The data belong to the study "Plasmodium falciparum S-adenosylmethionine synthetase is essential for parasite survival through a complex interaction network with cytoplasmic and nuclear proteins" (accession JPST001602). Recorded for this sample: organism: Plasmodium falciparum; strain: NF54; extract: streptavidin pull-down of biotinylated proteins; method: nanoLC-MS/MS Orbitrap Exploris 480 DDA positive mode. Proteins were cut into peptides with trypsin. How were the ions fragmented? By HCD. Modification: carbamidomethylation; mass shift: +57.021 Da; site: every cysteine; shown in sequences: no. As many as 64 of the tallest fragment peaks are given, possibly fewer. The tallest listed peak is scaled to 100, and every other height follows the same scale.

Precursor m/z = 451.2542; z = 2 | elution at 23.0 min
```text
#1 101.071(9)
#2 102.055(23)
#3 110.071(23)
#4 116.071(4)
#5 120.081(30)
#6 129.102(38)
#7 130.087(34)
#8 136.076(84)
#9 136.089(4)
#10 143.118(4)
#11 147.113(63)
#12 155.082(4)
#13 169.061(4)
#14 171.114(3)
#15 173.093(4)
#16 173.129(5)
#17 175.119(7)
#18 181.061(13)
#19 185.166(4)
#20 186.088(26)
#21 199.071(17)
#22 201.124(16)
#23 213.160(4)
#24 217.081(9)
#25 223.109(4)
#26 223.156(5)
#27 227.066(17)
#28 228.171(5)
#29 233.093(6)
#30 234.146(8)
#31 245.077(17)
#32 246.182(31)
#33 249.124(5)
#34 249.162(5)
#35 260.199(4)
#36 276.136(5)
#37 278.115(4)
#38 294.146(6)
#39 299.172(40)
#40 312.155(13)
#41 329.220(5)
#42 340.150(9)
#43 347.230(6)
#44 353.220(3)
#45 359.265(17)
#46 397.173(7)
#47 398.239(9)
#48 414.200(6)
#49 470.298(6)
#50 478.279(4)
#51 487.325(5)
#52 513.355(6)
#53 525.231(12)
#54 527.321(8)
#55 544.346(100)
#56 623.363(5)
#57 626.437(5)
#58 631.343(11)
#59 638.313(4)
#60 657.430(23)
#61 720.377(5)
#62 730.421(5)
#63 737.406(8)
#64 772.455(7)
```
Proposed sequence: EDIGQIVK (99%)
Elemental formula: C39H68N10O14
Error: +2.4 ppm
Intensity explained: 62%
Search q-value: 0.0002
Interpreted peaks:
y(1) +K	147.113
y(2) +V	246.182
y(3) +I	359.265
y(4) +Q	487.325
y(5) +G	544.346
y(6) +I	657.430
y(6)++	329.220
y(7) +D	772.455
b(2) +ED	245.077
y(1)-H2O	129.102
y(1)-NH3	130.087
y(2)-H2O	228.171
y(4)-NH3	470.298
y(5)-NH3	527.321
b(2)-H2O	227.066
b(3)-H2O	340.150
b(4)-H2O	397.173
b(5)-H2O	525.231
b(6)-H2O	638.313
a(1)	102.055
a(2)	217.081
int. IG-CO	143.118
int. IG	171.114
int. IV-CO	185.166
int. GQ	186.088
int. IV	213.160
int. IGQ	299.172
int. GQIV	398.239
int. DIGQ	414.200
immonium Q	101.071